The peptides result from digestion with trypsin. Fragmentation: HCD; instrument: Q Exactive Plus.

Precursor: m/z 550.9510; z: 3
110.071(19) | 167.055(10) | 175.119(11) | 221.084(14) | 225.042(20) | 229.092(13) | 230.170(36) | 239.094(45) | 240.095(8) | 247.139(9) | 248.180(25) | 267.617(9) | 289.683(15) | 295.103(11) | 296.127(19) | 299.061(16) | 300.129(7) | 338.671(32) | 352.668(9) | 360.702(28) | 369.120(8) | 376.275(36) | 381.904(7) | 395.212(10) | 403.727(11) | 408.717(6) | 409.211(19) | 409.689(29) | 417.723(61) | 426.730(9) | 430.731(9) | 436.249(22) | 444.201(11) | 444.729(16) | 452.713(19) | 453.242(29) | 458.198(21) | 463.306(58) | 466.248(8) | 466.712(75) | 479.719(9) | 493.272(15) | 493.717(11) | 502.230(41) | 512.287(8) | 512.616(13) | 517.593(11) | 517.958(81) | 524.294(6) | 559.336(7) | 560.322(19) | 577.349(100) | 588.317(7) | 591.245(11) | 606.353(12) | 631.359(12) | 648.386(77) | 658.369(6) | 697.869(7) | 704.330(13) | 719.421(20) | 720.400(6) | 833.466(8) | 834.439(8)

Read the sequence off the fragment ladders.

The precursor, m/z 550.9510 with charge state 3+, has neutral mass 1649.831 Da.

y fragments, read from the C-terminus, starting with one water and one proton (19.018):
y1 376.275: +357.257 = K(+229.16)
y2 463.306: +87.031 = S
y3 577.349: +114.043 = N
y4 648.386: +71.037 = A
y5 719.421: +71.035 = A
y6 833.466: +114.045 = N
From the final y ion to the full peptide (MH+): 817.37 = a gap (residues unknown)

Start at 1.007 (a proton) and follow the b series from the N-terminus:
b ion 591.245: +590.238 = a gap (residues unknown)
b ion 704.330: +113.085 = L/I

The complement of y 833.466 lies 114.05 from b 704.330: N

Sequence with mass gaps: <gap 590.238>LNNAANSK(+229.16). I and L are not distinguished.

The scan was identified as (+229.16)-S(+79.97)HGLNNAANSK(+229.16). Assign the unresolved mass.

(+229.16)-S(+79.97)HG accounts for the 590.238 gap (calc. 590.242).
Total: 1649.829 Da calculated, 1649.831 Da from the precursor.

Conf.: 99%
Annotation: y3 at 577.349, y4 at 648.386, b6++ at 466.712, b6-H3PO4++ at 417.723, y2 at 463.306, b7++ at 502.230, y1 at 376.275, intact tag at 230.170, b7-H3PO4++ at 453.242, b5++ at 409.689, b5-H3PO4++ at 360.702, b2-H3PO4 at 436.249, b6-NH3++ at 458.198, y5 at 719.421, y3-NH3 at 560.322, b3++ at 296.127, imm H at 110.071, b3-H3PO4 at 493.272, int. NN at 229.092, b4 at 704.330, b4-H3PO4 at 606.353, y4-NH3 at 631.359, b3 at 591.245, b7-NH3++ at 493.717, b3-H3PO4++ at 247.139, b2++ at 267.617, b4++ at 352.668, b6-H3PO4 at 834.439, y6 at 833.466, int. NNA at 300.129, y3-H2O at 559.336, b5-H3PO4 at 720.400